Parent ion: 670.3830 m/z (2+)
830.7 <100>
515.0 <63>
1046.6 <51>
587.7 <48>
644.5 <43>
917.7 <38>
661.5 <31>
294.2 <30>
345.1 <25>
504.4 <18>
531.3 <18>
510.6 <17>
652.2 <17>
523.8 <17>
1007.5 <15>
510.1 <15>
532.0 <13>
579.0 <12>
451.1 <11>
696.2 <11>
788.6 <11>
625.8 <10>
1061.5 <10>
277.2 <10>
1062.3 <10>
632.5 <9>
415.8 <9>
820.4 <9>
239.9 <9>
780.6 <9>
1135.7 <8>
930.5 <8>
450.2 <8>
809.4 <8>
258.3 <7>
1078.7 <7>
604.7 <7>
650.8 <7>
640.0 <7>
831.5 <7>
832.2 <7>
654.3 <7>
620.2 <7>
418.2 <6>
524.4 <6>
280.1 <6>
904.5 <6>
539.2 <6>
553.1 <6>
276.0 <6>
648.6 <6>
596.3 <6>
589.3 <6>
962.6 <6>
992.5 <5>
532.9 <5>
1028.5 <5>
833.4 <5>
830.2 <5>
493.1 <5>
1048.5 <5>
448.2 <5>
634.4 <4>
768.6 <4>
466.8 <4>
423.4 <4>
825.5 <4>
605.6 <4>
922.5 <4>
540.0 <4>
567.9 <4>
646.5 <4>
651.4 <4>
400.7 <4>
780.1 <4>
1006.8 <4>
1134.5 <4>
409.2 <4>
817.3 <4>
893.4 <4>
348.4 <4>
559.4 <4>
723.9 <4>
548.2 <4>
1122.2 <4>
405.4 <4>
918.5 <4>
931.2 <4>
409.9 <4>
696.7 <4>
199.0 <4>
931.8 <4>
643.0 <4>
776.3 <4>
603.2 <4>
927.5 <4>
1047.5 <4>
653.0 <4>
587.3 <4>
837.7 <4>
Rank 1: [TMTpro]-IILWSEQF
Certainty: 99%
Next best: none found
Modified residues: a TMTpro tag on the N-terminus
Theoretical neutral mass: 1338.7508 Da
Precursor mass error: +0.5 ppm
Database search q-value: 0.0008
From protein: Calcium-binding protein 39 (Cab39, Q06138)
Position in protein: 159-166
Measured neutral mass: 1338.751 Da
Peptide ends: one end was not made by the enzyme
Fragment assignments: 277.2 [y2-NH3]; 294.2 [y2]; 510.1 [y4]; 531.3 [b2]; 644.5 [b3]; 661.5 [parent-H2O(2+)]; 696.2 [y5]; 809.4 [y6]; 830.7 [b4]; 904.5 [y7-H2O]; 917.7 [b5]; 922.5 [y7]; 1046.6 [b6]; 1047.5 [b6 M+1]

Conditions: Organism(s): Mus musculus. The digesting enzyme was trypsin. Mass spectrometer Orbitrap Eclipse, fragmentation CID. Low-resolution MS/MS; allow 0.5 m/z on fragment masses.